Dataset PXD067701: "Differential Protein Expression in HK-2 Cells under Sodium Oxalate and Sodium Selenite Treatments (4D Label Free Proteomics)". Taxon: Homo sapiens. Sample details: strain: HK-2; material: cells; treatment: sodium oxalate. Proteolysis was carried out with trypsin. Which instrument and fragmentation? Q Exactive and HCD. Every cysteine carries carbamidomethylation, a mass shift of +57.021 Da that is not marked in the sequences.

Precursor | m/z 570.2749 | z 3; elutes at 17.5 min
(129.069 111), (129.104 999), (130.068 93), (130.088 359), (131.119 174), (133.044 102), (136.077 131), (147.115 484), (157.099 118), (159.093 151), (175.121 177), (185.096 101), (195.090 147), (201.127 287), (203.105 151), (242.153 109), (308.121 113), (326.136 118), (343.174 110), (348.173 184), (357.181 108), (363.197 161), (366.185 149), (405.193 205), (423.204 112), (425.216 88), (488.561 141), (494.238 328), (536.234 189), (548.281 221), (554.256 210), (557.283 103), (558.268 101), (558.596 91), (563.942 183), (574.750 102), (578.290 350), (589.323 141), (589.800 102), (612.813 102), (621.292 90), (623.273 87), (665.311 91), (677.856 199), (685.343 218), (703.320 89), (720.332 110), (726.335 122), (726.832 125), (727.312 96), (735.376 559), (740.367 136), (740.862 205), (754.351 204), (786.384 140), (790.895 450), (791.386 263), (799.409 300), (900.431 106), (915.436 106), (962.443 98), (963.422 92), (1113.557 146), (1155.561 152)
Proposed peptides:
#1 EVHGMPSANTHNTWK (confident)
Mods: none
Molecular formula: C73H109N23O23S
Calculated mass: 1707.7787 Da
Precursor error: +14.1 ppm
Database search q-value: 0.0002
Taxon: Homo sapiens
Termini: one end was not made by the enzyme
Order not shown by the fragments: E1-G4, P6-A8, N12-W14
Explained peaks:
129.104,y1-H2O
130.088,y1-NH3
147.115,y1
159.093,W immonium
201.127,a2
343.174,y5(2+)
348.173,b3-H2O
405.193,b4-H2O
423.204,b4
536.234,b5-H2O
548.281,y4
578.290,y10(2+)
685.343,y5
786.384,y6
900.431,y7
1155.561,y10